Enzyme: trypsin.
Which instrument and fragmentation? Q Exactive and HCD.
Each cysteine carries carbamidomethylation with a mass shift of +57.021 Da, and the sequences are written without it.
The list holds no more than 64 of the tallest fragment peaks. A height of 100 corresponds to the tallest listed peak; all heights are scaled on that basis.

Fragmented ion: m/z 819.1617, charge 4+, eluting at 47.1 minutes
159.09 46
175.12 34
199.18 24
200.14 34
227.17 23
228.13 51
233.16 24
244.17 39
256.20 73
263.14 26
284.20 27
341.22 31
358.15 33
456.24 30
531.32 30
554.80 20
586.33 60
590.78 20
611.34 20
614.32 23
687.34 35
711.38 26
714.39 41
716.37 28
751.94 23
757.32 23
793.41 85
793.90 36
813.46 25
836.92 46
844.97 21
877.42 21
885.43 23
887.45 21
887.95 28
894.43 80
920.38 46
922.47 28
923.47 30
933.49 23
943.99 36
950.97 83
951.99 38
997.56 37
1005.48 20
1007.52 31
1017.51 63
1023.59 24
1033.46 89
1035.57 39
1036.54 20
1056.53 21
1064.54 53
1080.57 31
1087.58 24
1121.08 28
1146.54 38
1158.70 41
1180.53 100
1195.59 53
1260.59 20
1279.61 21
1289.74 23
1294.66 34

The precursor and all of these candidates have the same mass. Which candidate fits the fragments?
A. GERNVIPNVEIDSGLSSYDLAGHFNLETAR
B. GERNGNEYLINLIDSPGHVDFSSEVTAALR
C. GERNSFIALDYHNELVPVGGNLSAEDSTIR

Option B. b and y ions matched to peaks: 2 for A, 20 for B and 2 for C.

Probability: 99%
Peaks accounted for:
y1: 175.12
int. LIN: 341.22
int. NLID: 456.24
y5: 531.32
b12^2: 687.34
y13^2: 716.37
b7: 757.32
y15^2: 793.41
y16^2: 836.92
y17-H2O^2: 885.43
y17^2: 894.43
b8: 920.38
y9: 933.49
y18^2: 950.97
y19^2: 1007.52
b9: 1033.46
y20^2: 1064.54
y10: 1080.57
y21^2: 1121.08
b10: 1146.54
y11: 1195.59
b11: 1260.59
y12: 1294.66